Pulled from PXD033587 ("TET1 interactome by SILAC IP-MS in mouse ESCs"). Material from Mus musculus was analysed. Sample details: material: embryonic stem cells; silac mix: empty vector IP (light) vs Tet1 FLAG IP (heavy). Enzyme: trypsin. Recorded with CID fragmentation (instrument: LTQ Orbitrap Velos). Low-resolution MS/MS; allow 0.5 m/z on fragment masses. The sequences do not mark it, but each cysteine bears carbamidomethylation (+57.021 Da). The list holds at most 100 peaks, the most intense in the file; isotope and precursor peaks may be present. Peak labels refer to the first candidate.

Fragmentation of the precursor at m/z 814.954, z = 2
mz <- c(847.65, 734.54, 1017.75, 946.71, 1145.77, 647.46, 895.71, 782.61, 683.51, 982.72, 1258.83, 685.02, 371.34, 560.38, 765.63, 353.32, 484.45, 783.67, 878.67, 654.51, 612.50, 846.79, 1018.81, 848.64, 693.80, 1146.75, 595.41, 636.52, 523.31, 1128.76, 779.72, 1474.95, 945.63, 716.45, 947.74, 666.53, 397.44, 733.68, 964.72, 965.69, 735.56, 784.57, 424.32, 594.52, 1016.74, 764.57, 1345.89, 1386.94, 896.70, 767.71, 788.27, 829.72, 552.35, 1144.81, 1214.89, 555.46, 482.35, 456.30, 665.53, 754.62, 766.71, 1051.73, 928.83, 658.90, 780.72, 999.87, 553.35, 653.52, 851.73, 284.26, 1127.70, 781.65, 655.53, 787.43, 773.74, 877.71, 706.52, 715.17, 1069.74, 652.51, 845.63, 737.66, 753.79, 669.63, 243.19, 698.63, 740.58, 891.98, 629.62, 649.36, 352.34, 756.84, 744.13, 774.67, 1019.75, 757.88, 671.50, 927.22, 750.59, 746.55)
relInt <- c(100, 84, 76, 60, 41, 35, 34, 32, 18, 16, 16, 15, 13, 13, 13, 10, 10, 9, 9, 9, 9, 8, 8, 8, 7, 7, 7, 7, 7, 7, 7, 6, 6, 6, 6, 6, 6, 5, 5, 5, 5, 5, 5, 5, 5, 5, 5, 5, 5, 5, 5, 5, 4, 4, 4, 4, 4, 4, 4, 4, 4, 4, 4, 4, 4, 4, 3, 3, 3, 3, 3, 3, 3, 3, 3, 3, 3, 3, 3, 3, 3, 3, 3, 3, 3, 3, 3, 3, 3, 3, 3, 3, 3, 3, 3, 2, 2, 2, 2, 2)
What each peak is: 284.26 = y2, 397.44 = y3, 560.38 = y4, 647.46 = y5, 734.54 = y6, 847.65 = y7, 946.71 = y8, 1017.75 = y9, 1145.77 = y10, 1258.83 = y11, 1386.94 = y12, 371.34 = b3, 484.45 = b4, 612.50 = b5, 683.51 = b6, 782.61 = b7, 895.71 = b8, 982.72 = b9, 1069.74 = b10, 1345.89 = b12, 1474.95 = b13, 1127.70 = y10-H2O, 1128.76 = y10-NH3, 685.02 = y12-H2O++, 353.32 = b3-H2O, 594.52 = b5-H2O, 595.41 = b5-NH3, 665.53 = b6-H2O, 666.53 = b6-NH3, 764.57 = b7-H2O, 765.63 = b7-NH3, 877.71 = b8-H2O, 878.67 = b8-NH3, 964.72 = b9-H2O, 1051.73 = b10-H2O, 1214.89 = b11-H2O, 754.62 = a7, 735.56 = y6 13C, 766.71 = b7-NH3 13C, 783.67 = b7 13C, 848.64 = y7 13C, 896.70 = b8 13C, 947.74 = y8 13C, 1018.81 = y9 13C, 1146.75 = y10 13C
Candidate: LEQLQAVLSSYLEK[+8.0142], high
Formula: C67[13C]6H121N15[15N]2O24
Bond coverage: 12 of 13
Protein match: WD repeat-containing protein 18 (Wdr18, Q4VBE8)
Protein positions: 376-389
Organism: Mus musculus